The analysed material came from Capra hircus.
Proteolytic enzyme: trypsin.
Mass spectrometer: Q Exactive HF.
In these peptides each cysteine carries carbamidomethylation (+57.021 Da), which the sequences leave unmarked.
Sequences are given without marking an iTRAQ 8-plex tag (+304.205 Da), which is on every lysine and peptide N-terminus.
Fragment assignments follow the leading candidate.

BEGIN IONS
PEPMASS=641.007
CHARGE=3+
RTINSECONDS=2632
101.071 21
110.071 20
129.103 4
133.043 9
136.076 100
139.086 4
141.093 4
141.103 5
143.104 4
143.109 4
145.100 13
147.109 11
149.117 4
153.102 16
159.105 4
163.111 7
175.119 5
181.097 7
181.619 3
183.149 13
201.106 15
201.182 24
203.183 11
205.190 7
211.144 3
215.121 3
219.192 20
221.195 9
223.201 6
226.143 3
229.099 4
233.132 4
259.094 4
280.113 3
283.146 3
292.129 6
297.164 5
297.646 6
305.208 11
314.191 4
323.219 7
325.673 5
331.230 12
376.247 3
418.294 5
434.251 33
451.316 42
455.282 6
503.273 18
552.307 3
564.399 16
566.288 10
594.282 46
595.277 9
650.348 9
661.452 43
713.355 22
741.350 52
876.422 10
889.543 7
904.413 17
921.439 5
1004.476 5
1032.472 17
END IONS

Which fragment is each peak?
* 451.316 = y1
* 564.399 = y2
* 661.452 = y3
* 331.230 = y3++
* 889.543 = y5
* 434.251 = b1
* 594.282 = b2
* 741.350 = b3
* 904.413 = b4
* 1032.472 = b5
* 566.288 = a2
* 713.355 = a3
* 876.422 = a4
* 1004.476 = a5
* 183.149 = int PL-CO
* 201.106 = int PM-CO
* 211.144 = int PL
* 229.099 = int PM
* 292.129 = int YQ
* 101.071 = immonium Q
* 133.043 = immonium C(cam)
* 136.076 = immonium Y

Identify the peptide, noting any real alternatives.
ECFYQPMPLK
Posterior probability: 99%